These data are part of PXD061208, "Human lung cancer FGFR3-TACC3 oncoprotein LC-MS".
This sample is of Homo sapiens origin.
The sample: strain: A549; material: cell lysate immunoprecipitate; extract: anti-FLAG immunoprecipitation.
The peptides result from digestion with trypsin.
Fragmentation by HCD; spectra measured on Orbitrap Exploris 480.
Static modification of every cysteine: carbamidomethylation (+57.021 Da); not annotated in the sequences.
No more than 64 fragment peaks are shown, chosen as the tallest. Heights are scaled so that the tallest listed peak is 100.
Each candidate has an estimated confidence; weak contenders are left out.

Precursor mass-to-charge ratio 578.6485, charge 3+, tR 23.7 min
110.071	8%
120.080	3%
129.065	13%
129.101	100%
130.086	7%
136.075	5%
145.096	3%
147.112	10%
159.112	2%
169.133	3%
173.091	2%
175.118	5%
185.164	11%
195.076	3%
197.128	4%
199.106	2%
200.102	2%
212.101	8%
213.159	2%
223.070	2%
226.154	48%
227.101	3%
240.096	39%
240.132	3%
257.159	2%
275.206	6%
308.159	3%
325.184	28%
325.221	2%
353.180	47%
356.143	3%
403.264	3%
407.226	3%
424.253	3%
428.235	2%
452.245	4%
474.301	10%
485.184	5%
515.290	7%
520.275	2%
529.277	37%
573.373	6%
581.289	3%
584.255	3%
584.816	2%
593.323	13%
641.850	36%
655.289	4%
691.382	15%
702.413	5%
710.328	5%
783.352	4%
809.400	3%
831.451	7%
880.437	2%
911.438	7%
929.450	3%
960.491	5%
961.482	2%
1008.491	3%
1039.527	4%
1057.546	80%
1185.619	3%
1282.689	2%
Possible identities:
1. (-18.01)-EQIVPKPEEEVAQKK, probability 75%
Neutral mass: 1732.924 Da
Assigned peaks:
110.071	8% "?"
120.080	3% "?"
129.065	13% "?"
129.101	100% "y1-H2O"
130.086	7% "y1-NH3"
136.075	5% "?"
145.096	3% "?"
147.112	10% "y1"
159.112	2% "?"
169.133	3% "internal-VP-CO"
173.091	2% "?"
175.118	5% "?"
185.164	11% "internal-IV-CO"
195.076	3% "?"
197.128	4% "internal-VP"
199.106	2% "internal-PE-CO"
200.102	2% "internal-AQ"
212.101	8% "a2"
213.159	2% "internal-IV"
223.070	2% "b2-NH3"
226.154	48% "internal-PK"
227.101	3% "internal-PE"
240.096	39% "b2"
240.132	3% "?"
257.159	2% "internal-QK"
275.206	6% "y2"
308.159	3% "?"
325.184	28% "a3"
325.221	2% "internal-VPK"
353.180	47% "b3"
356.143	3% "internal-PEE"
403.264	3% "y3"
407.226	3% "y7-H2O²⁺"
424.253	3% "a4"
428.235	2% "?"
452.245	4% "b4"
474.301	10% "y4"
485.184	5% "internal-PEEE"
515.290	7% "?"
520.275	2% "y9-H2O²⁺"
529.277	37% "y9²⁺"
573.373	6% "y5"
581.289	3% "b10²⁺"
584.255	3% "internal-PEEEV"
584.816	2% "y10-NH3²⁺"
593.323	13% "y10²⁺"
641.850	36% "y11²⁺"
655.289	4% "internal-PEEEVA"
691.382	15% "y12²⁺"
702.413	5% "y6"
710.328	5% "internal-PKPEEE"
783.352	4% "?"
809.400	3% "?"
831.451	7% "y7"
880.437	2% "?"
911.438	7% "?"
929.450	3% "?"
960.491	5% "y8"
961.482	2% "?"
1008.491	3% "?"
1039.527	4% "y9-H2O"
1057.546	80% "y9"
1185.619	3% "?"
1282.689	2% "y11"